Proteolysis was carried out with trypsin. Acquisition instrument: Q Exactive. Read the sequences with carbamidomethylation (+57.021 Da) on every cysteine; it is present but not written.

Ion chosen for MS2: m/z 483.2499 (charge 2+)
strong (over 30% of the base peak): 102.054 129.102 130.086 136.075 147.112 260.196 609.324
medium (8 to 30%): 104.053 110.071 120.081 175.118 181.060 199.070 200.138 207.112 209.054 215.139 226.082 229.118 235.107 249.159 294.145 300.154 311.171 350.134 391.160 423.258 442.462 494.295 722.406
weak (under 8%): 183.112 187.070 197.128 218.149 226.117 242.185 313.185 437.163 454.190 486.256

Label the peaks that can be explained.
102.054: a1; 129.102: y1-H2O; 130.086: y1-NH3; 136.075: immonium Y; 147.112: y1; 187.070: internal DA; 207.112: internal AY-CO; 226.082: b2-H2O; 229.118: internal LD; 235.107: internal AY; 242.185: y2-H2O; 260.196: y2; 300.154: internal LDA; 350.134: internal DAY; 423.258: y3; 454.190: b4-H2O; 494.295: y4; 609.324: y5; 722.406: y6

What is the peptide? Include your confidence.
ENLDAYIK
Posterior probability: 99%

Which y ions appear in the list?
y1, y2, y3, y4, y5 and y6.

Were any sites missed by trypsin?
No missed sites.

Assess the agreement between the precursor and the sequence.
Expected m/z 483.2506; deviation -1.4 ppm.

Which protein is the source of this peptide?
HD domain-containing protein (HMPREF9195_01447, A0AA87TES1, Treponema medium), residues 224 to 231.